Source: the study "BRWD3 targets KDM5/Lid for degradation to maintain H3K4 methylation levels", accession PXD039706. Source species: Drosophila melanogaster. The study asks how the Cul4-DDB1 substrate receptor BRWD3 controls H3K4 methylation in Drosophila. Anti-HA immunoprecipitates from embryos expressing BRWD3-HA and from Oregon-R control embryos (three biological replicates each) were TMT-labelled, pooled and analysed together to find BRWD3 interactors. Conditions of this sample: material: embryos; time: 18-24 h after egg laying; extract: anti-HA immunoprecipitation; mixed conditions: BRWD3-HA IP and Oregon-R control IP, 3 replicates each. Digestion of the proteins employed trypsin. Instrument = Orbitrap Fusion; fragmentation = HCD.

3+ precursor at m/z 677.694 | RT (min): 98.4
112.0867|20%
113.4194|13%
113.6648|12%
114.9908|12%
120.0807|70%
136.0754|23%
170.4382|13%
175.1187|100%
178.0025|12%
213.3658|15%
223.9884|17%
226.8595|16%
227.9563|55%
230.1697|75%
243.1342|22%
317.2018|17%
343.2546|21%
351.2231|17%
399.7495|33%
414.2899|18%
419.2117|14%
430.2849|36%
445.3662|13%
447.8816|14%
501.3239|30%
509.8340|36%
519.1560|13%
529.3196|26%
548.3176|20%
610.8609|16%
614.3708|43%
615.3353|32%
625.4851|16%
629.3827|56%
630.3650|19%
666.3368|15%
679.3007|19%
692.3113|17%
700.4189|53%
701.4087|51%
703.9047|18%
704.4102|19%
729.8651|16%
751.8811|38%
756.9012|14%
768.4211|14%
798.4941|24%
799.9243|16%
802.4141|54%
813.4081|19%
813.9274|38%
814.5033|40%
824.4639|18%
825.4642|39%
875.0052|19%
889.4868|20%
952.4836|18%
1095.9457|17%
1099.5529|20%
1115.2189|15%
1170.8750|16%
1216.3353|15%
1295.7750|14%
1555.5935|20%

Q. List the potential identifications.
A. [TMT6plex]-LADTGDLFRFFNMVR (near certain)

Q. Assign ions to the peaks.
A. [(175.1187, "y1"), (666.3368, "y5"), (813.4081, "y6"), (615.3353, "y9^2"), (751.8811, "y12^2"), (343.2546, "b1"), (414.2899, "b2"), (529.3196, "b3"), (630.3650, "b4"), (802.4141, "b6"), (756.9012, "b11^2"), (813.9274, "b12^2"), (952.4836, "y7-17"), (1099.5529, "y8-17"), (501.3239, "a3"), (112.0867, "immonium R-17"), (120.0807, "immonium F"), (230.1697, "intact tag")]

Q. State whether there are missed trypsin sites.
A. 1; cleavage was missed after R9.

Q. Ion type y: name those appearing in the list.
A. y1, y5, y6, y9 and y12.